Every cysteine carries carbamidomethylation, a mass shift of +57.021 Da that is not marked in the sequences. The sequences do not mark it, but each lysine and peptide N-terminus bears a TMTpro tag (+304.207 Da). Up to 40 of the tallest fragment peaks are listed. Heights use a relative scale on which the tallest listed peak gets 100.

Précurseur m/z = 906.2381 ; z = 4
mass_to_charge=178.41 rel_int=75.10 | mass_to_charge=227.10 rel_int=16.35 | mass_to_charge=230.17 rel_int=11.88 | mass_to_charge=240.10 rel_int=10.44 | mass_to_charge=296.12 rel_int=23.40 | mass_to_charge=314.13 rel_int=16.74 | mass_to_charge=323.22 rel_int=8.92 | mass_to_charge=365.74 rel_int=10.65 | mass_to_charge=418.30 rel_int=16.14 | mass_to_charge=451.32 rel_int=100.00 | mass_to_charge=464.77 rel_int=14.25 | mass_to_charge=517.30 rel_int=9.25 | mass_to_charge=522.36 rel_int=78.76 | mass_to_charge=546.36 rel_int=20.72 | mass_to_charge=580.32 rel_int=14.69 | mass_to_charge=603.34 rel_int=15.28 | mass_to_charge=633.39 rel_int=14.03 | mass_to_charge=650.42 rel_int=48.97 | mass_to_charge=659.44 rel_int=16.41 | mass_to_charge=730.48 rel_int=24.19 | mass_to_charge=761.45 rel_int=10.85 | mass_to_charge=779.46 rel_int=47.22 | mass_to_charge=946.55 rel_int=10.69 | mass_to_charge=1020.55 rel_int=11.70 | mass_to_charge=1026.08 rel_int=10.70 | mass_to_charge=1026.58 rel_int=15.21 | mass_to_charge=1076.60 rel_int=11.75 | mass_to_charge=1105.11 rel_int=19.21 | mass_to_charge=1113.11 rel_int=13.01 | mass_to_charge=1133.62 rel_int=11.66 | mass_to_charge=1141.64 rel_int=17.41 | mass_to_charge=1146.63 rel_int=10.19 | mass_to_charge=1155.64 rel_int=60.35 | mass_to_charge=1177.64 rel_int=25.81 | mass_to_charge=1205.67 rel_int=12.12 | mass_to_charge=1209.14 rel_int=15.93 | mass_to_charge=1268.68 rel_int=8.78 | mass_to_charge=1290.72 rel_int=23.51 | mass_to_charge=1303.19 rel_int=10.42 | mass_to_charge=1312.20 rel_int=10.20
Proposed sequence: IQIASESSGIPERP(+15.99)CVLTGTPESIEQAK (0.20) / IQIASESSGIP(+15.99)ERPCVLTGTPESIEQAK (0.20) / none of these (0.60)
Interpreted peaks for the leading candidate:
- y1 +K, 451.32
- y2 +A, 522.36
- y3 +Q, 650.42
- y4 +E, 779.46
- y8, 1205.67
- y8^2+, 603.34
- b1 +I, 418.30
- b2 +Q, 546.36
- b3 +I, 659.44
- b4 +A, 730.48
- b6 +SE, 946.55
- b9 +SSG, 1177.64
- b10 +I, 1290.72
- b20^2+, 1209.14
- y3-NH3, 633.39
- y4-H2O, 761.45
- int(PE), 227.10
- int(PES-H2O), 296.12
- int(PES), 314.13

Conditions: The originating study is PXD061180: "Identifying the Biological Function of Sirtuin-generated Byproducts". The origin of the sample is Homo sapiens. HCT116 NP-40 lysates treated 30 min with 1 mM metabolite or water, heated 48-58 °C, soluble fraction pooled, SP3 trypsin/LysC digestion, TMTpro labelling, basic RP fractionation (12 fractions), nanoLC-MS/MS on Orbitrap Fusion Lumos, HCD MS2. Sample conditions: strain: HCT116; material: cell lysate; extract: soluble fraction after 48-58 °C heat gradient; multiplexed treatments: water control, O-acetyl-ADP-ribose, ADP-ribose, nicotinamide, NAD, AMP (1 mM each). Proteins were digested with trypsin. Instrument: Orbitrap Fusion Lumos; fragmentation: HCD.